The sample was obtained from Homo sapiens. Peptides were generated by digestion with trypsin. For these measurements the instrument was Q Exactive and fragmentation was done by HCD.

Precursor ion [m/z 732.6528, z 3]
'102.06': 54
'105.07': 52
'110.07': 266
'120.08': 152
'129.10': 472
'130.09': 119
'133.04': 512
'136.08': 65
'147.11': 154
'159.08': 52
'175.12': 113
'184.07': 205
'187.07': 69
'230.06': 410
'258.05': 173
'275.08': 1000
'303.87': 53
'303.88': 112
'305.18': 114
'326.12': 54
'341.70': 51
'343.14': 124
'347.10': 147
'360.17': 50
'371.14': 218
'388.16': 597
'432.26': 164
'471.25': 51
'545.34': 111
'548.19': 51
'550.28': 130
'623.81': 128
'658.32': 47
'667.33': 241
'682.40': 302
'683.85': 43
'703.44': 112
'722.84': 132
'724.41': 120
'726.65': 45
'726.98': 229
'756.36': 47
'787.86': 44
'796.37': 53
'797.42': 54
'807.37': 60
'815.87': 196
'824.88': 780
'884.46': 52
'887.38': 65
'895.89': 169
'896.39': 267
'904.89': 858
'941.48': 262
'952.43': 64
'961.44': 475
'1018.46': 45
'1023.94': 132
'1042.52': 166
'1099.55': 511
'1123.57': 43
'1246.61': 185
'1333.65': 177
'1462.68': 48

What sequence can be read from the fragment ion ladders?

With m/z 732.6528 and charge 3+, the precursor has a neutral mass of 2194.937 Da.

y series (read from the C-terminus; start 19.018, water plus a proton):
y1 147.11: +128.09 = K
y3 432.26: +285.15 = a mass that would fit E + R, or V + W
y4 545.34: +113.08 = L/I
y5 682.40: +137.06 = H
y6 797.42: +115.02 = D
y7 884.46: +87.04 = S
y8 941.48: +57.02 = G
y9 1042.52: +101.04 = T
y10 1099.55: +57.03 = G
y11 1246.61: +147.06 = F
y12 1333.65: +87.04 = S
y13 1462.68: +129.03 = E
Difference between MH+ and the last y ion: 733.26 = a stretch that the mass alone does not identify

b series, reading in from the N-terminus, initial value a proton (1.007):
b2 275.08: +274.07 = a mass that would fit C(+57.02) + N
b3 388.16: +113.08 = L/I
b4 548.19: +160.03 = C(+57.02)

Between the cleavages of b 548.19 and y 1462.68, by the precursor mass: 186.08 = a mass that would fit W, or A + D, or E + G, or S + V

These steps get as far as (274.07 Da)LC[Carbamidomethyl](186.08 Da)ESFGTGSDHL(285.15 Da)K, leaving the gaps open. Each L may be isoleucine.

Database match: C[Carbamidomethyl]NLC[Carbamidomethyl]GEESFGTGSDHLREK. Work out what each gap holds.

- C[Carbamidomethyl]N: calculated 274.074, observed 274.07
- GE: calculated 186.064, observed 186.08
- RE: calculated 285.144, observed 285.15
The peptide's calculated mass is 2194.937 Da.

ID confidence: 99%
Fragment assignments: 102.06 immonium E | 110.07 immonium H | 120.08 immonium F | 129.10 y1-H2O | 130.09 y1-NH3 | 133.04 a1 | 147.11 y1 | 159.08 int(GT) | 187.07 int(GE) | 258.05 b2-NH3 | 275.08 b2 | 341.70 y5++ | 347.10 int(C[Carbamidomethyl]GE) | 360.17 a3 | 371.14 b3-NH3 | 388.16 b3 | 432.26 y3 | 471.25 y8++ | 545.34 y4 | 548.19 b4 | 550.28 y10++ | 623.81 y11++ | 658.32 y12-H2O++ | 667.33 y12++ | 682.40 y5 | 722.84 y13-H2O++ | 726.65 parent-H2O+++ | 726.98 parent-NH3+++ | 787.86 y14-NH3++ | 796.37 y14++ | 797.42 y6 | 815.87 y15-H2O++ | 824.88 y15++ | 884.46 y7 | 895.89 y16-H2O++ | 896.39 y16-NH3++ | 904.89 y16++ | 941.48 y8 | 952.43 y17-H2O++ | 961.44 y17++ | 1018.46 y18++ | 1042.52 y9 | 1099.55 y10 | 1246.61 y11 | 1333.65 y12 | 1462.68 y13